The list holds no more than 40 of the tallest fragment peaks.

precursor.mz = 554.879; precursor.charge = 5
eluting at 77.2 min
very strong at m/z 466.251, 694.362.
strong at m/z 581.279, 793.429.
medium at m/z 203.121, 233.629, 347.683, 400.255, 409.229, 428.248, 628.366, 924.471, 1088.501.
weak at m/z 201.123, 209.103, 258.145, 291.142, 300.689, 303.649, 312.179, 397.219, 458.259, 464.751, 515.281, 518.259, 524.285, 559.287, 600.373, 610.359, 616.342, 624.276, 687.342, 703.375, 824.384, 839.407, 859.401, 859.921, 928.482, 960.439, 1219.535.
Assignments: y(2) +HR = 312.179, y(3) +P = 409.229, y(4) +G = 466.251, y(4)^2 = 233.629, y(5) +D = 581.279, y(5)^2 = 291.142, y(6) +L = 694.362, y(6)^2 = 347.683, y(7) +V = 793.429, y(7)^2 = 397.219, y(8) +M = 924.471, b(2) +SI = 201.123, b(4) +KE = 458.259, b(5) +G = 515.281, b(5)^2 = 258.145, b(6) +L = 628.366, b(16)^2 = 859.921, y(9)-NH3^2 = 518.259, b(6)-H2O = 610.359, a(6) = 600.373, int(HA) = 209.103, int(IKEG) = 428.248
Best candidate: SIKEGLMTTIHAYTGDQMVLDGPHR (confidence 99%)
Modifications: none | Matched intensity: 78% | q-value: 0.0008 | Protein match: Glyceraldehyde-3-phosphate dehydrogenase (gapC, Q8DVV3) | Position in protein: 170-194 | Organism: Streptococcus mutans

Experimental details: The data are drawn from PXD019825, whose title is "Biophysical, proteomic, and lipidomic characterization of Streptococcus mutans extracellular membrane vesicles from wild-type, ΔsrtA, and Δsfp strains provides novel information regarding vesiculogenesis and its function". Taxon: Streptococcus mutans serotype C. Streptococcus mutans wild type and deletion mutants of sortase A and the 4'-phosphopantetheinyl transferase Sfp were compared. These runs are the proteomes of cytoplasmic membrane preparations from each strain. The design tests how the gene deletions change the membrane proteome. Sample details: material: cytoplasmic membrane; medium: Terleckyj defined medium; genotype: sfp deletion. The proteins had been digested by trypsin. MS/MS acquired on Q Exactive HF.